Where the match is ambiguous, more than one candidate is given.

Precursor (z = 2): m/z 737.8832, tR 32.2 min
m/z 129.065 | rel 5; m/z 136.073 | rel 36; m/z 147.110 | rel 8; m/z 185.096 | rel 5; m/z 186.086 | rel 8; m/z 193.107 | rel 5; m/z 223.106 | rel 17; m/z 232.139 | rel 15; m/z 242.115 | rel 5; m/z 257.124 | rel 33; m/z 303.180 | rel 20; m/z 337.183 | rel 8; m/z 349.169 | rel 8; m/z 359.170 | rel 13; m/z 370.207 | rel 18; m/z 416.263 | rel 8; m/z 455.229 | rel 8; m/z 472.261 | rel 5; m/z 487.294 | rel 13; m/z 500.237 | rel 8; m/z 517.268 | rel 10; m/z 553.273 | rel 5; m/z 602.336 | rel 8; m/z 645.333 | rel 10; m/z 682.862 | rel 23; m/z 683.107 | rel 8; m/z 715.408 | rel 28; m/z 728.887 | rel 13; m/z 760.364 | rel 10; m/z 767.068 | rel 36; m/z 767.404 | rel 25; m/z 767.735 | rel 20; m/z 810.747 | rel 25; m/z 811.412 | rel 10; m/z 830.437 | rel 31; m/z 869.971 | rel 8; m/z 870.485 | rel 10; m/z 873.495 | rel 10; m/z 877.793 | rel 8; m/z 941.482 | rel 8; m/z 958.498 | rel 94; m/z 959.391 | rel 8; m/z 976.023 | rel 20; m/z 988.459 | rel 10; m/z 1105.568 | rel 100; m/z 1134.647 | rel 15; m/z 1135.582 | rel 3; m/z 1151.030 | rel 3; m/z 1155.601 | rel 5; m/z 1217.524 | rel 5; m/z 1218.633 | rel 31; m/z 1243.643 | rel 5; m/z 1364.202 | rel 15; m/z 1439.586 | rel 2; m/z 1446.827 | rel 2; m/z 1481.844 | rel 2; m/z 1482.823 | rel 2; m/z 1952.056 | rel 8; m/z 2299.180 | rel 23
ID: AGQLFQDLDALAGR (99%)
Modifications: none
Theoretical neutral mass: 1473.7576 Da
Matched intensity: 53%
Bond coverage: 11 of 13
Ions assigned:
| m/z | ion |
|---|---|
| 1105.568 | y_10 |
| 958.498 | y_9 |
| 257.124 | b_3 |
| 830.437 | y_8 |
| 1218.633 | y_11 |
| 715.408 | y_7 |
| 303.180 | y_3 |
| 370.207 | b_4 |
| 232.139 | y_2 |
| 487.294 | y_5 |
| 728.887 | p-H2O++ |
| 517.268 | b_5 |
| 645.333 | b_6 |
| 760.364 | b_7 |
| 988.459 | b_9 |
| 602.336 | y_6 |
| 186.086 | internal GQ |
| 416.263 | y_4 |
| 941.482 | y_9-NH3 |
| 129.065 | b_2 |
| 1243.643 | b_12 |

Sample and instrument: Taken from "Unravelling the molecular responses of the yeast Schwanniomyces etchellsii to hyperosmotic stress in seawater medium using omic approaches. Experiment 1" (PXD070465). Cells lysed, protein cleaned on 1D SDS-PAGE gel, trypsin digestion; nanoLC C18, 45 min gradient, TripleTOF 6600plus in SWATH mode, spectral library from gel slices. Conditions of this sample: organism: Schwanniomyces etchellsii; strain: CECT 11406; material: yeast cells. The digestion used trypsin. The instrument in this experiment was TripleTOF 6600+.